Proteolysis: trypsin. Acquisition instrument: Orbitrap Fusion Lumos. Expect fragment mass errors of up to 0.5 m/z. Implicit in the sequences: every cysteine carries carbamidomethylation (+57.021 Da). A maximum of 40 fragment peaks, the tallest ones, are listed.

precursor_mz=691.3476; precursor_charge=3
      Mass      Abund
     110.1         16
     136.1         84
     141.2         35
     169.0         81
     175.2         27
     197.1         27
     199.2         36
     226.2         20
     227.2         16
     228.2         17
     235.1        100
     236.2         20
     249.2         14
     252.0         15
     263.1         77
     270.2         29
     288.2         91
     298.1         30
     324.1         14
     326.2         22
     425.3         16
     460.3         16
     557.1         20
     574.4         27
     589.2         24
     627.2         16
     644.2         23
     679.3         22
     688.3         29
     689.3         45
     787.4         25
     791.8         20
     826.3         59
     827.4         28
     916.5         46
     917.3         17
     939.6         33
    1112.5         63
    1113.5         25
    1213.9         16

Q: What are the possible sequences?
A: VYLNPEACSVIHDATLNR
ID confidence: almost certain

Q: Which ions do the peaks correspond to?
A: 175.2 = y1, 574.4 = y5, 288.2 = y5^2, 689.3 = y6, 826.3 = y7, 939.6 = y8, 679.3 = y12^2, 791.8 = y14^2, 263.1 = b2, 787.4 = b7, 235.1 = a2, 110.1 = Imm-H, 136.1 = Imm-Y, 827.4 = y7 isotope